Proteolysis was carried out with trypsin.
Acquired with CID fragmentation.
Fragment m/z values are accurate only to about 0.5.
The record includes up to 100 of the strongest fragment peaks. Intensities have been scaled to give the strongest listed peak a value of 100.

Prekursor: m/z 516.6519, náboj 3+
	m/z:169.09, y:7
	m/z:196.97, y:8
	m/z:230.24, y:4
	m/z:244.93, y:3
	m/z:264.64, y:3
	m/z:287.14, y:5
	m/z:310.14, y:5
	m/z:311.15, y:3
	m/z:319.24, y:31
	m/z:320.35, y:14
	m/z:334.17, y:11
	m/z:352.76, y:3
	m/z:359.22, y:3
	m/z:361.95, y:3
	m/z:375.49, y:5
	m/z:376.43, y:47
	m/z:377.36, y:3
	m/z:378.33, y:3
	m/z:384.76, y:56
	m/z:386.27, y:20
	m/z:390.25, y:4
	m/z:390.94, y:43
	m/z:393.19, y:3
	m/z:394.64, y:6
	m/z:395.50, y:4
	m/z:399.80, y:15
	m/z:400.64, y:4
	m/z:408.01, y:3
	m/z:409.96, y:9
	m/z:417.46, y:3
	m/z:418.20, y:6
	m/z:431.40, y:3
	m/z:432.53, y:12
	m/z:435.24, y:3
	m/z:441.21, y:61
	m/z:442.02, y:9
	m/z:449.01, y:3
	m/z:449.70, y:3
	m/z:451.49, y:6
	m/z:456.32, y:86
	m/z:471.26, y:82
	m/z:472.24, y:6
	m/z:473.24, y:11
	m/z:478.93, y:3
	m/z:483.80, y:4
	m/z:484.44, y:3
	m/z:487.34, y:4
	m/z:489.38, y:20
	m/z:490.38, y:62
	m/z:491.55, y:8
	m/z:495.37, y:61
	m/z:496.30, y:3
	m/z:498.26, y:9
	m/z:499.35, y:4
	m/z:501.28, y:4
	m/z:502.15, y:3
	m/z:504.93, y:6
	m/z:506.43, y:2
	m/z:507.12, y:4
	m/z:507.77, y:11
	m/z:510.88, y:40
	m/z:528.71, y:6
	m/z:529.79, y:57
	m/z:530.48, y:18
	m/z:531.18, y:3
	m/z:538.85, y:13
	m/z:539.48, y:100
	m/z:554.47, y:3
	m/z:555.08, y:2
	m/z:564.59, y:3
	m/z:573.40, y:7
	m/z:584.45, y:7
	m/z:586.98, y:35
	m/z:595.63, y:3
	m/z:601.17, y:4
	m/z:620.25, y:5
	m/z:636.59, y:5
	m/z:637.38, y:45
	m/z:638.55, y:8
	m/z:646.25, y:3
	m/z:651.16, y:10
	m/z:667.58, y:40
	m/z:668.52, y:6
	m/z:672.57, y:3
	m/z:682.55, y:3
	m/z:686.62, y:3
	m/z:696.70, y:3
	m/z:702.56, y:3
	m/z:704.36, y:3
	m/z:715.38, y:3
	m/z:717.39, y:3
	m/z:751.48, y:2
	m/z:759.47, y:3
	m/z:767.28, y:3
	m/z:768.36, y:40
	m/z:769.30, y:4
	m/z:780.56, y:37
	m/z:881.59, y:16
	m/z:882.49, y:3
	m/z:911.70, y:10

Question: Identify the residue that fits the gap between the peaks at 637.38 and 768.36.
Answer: Between the peaks lies a gap of 130.98, matching methionine (M), for which the residue mass is 131.04.

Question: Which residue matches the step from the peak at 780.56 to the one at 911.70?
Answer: gap=131.14; residue=methionine (M); residue mass=131.04

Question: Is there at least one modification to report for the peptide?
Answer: Yes, it has a TMT 6/10/11-plex tag on K2, oxidation on M7 and a TMT 6/10/11-plex tag on K9.

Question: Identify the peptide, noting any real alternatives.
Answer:
1. IK(tmt)PVLMM(ox)NK(tmt) 0.99

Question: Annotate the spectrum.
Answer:
y7 2+	539.48
b6 2+	456.32
b2	471.26
y2	490.38
y5 2+	441.21
b7 2+	529.79
y4 2+	384.76
y1	376.43
y3	637.38
b5 2+	390.94
prec-H2O 3+	510.88
b4	667.58
y4	768.36
b5	780.56
b8 2+	586.98
y3 2+	319.24
y5	881.59
y2-NH3	473.24
b4 2+	334.17
b6	911.70
y2 isotope	491.55
y3 isotope	638.55
b4 isotope	668.52
b2 isotope	472.24
y4 isotope	769.30
y1 isotope	377.36
y5 isotope	882.49

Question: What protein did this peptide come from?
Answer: Elongation factor 2 (EEF2, P13639, Homo sapiens), residues 151 to 159; the same sequence is also encoded elsewhere (other genes: 1).

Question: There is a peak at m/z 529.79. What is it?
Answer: At m/z 529.79: b7 2+, corresponding to the first 7 residues (IKPVLMM), charge 2+.